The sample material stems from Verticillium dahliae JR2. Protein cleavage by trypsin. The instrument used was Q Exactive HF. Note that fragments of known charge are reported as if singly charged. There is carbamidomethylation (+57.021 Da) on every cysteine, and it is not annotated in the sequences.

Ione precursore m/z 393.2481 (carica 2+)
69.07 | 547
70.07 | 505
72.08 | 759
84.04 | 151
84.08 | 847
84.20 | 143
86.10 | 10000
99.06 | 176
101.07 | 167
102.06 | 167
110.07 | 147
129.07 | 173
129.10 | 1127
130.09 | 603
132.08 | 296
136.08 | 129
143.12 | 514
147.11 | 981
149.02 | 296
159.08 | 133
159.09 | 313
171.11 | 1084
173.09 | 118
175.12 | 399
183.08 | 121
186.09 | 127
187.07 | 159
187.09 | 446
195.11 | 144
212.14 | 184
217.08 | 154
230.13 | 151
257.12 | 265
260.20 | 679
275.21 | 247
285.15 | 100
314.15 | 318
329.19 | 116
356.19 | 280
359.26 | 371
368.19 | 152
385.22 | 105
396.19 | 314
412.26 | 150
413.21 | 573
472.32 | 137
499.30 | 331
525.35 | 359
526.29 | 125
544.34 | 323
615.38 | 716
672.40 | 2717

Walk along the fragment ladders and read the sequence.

For precursor m/z 393.2481 and charge 2+: neutral mass 784.482 Da.

Reading the y ions from the C-terminus, with water plus a proton (19.018) as the start:
y1 147.11: +128.09 = K
y2 260.20: +113.09 = L/I
y3 359.26: +99.06 = V
y5 544.34: +185.08 = possibly A + N, or G + Q
y6 615.38: +71.04 = A
y7 672.40: +57.02 = G
Whole peptide (MH+) minus the last y ion: 113.09 = L/I

Combined: LGA[gap 185.08]VLK. These steps give only the mass of each gap. L stands for leucine or isoleucine, which have the same mass.

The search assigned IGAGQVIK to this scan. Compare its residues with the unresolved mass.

GQ weighs 185.080, for the gap of 185.08.
The whole peptide comes to 784.481 Da, against 784.482 measured.

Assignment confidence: 99%
Fragment ions: 72.08: imm. V, 84.04: imm. Q-NH3, 84.08: imm. K-NH3, 86.10: imm. L/I, 101.07: imm. Q, 129.07: int(GA), 129.10: y1-H2O, 130.09: y1-NH3, 143.12: a2, 147.11: y1, 171.11: b2, 186.09: int(GQ), 257.12: int(AGQ), 260.20: y2, 285.15: int(GQV), 314.15: int(GAGQ), 356.19: int(AGQV), 359.26: y3, 544.34: y5, 615.38: y6, 672.40: y7